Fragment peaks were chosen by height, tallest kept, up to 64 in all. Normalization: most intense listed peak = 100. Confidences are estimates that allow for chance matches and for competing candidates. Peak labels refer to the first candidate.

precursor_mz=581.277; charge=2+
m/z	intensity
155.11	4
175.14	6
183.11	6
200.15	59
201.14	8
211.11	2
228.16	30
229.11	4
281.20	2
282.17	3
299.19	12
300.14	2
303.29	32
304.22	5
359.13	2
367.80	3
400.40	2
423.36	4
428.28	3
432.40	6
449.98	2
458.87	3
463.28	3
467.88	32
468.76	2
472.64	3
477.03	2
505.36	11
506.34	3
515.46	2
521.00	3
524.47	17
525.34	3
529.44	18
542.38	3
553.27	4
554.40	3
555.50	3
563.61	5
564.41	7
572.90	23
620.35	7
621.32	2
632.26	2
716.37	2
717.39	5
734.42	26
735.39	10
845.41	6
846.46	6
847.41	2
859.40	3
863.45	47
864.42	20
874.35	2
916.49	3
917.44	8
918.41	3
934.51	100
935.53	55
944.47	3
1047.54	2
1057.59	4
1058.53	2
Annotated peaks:
175.14  y1
303.29  y2
505.36  y4
620.35  y5
734.42  y6
367.80  y6++
863.45  y7
432.40  y7++
934.51  y8
467.88  y8++
1047.54  y9
524.47  y9++
228.16  b2
299.19  b3
428.28  b4
542.38  b5
859.40  b8
717.39  y6-NH3
845.41  y7-H2O
846.46  y7-NH3
916.49  y8-H2O
917.44  y8-NH3
211.11  b2-NH3
281.20  b3-H2O
282.17  b3-NH3
200.15  a2
506.34  y4 M+1
621.32  y5 M+1
735.39  y6 M+1
847.41  y7-NH3 M+1
864.42  y7 M+1
918.41  y8-NH3 M+1
935.53  y8 M+1
Candidate sequences:
1. NLAENDSDKR | 99%
Mods: none
Chemical formula: C45H76N16O20
Backbone bonds with an ion: 8 of 9
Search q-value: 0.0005
Measured neutral mass: 1160.539 Da
Residues the ladder does not order: S7-D8

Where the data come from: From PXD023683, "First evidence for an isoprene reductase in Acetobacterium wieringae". The sample: organism: enrichment culture (Acetobacterium wieringae and Comamonas sp.); material: cells; medium: H2/bicarbonate minimal medium; treatment: isoprene; time: 10 days. Protein cleavage by trypsin. Mass spectrometer Orbitrap Fusion Lumos, fragmentation HCD. Fragment masses are of low resolution, good to about 0.5 m/z.